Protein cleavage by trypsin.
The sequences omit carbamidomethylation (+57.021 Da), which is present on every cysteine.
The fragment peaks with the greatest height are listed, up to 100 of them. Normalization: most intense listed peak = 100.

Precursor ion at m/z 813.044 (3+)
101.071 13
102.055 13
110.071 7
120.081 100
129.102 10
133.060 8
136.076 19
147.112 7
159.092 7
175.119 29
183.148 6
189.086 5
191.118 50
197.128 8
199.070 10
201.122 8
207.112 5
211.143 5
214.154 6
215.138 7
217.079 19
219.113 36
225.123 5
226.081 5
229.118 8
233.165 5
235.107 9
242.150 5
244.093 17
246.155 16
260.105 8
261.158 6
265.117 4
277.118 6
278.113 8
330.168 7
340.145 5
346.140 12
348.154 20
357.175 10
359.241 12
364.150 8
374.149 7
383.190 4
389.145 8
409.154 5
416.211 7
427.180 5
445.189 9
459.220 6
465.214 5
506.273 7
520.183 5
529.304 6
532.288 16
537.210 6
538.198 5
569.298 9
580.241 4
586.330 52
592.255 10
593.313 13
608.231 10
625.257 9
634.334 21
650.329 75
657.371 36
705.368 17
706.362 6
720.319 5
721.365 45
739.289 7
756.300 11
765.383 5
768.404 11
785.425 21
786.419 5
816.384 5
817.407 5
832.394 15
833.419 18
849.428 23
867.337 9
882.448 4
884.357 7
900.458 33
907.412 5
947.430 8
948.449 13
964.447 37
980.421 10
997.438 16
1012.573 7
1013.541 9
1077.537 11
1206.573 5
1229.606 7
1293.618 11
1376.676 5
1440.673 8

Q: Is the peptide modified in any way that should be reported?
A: Yes, this peptide carries oxidation on M18.

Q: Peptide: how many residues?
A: It contains 21 residues.

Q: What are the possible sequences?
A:
#1 AFEYNMQIFSELDQAGSM(+15.99)LAR | confident

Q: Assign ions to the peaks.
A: 101.071 [imm(Q)]; 102.055 [imm(E)]; 120.081 [imm(F)]; 136.076 [imm(Y)]; 175.119 [y1]; 189.086 [internal SE-CO]; 191.118 [a2]; 199.070 [internal SE-H2O]; 201.122 [internal LD-CO]; 207.112 [internal FS-CO]; 214.154 [internal QI-CO]; 217.079 [internal SE]; 219.113 [b2]; 229.118 [internal LD]; 233.165 [internal IF-CO]; 235.107 [internal FS]; 242.150 [internal QI]; 244.093 [internal DQ]; 246.155 [y2]; 260.105 [internal MQ]; 261.158 [internal IF]; 277.118 [internal FE]; 278.113 [internal YN]; 330.168 [internal SEL]; 346.140 [internal FSE-H2O]; 348.154 [b3]; 357.175 [internal LDQ]; 359.241 [y3]; 364.150 [internal FSE]; 374.149 [internal NMQ]; 409.154 [internal YNM]; 416.211 [y8-H2O++]; 445.189 [internal SELD]; 506.273 [y4]; 529.304 [y5-CH4SO]; 537.210 [internal YNMQ]; 538.198 [internal EYNM]; 586.330 [y6-CH4SO]; 593.313 [y5]; 608.231 [b5-NH3]; 625.257 [b5]; 650.329 [y6]; 657.371 [y7-CH4SO]; 721.365 [y7]; 756.300 [b6]; 785.425 [y8-CH4SO]; 832.394 [y8-NH3]; 849.428 [y8]; 867.337 [b7-NH3]; 884.357 [b7]; 947.430 [y9-NH3]; 964.447 [y9]; 980.421 [b8-NH3]; 997.438 [b8]; 1013.541 [y10-CH4SO]; 1077.537 [y10]; 1206.573 [y11]; 1229.606 [y12-CH4SO]; 1293.618 [y12]; 1376.676 [y13-CH4SO]; 1440.673 [y13]

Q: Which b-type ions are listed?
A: b2, b3, b5, b6, b7 and b8.

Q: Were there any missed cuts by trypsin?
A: Count: 0.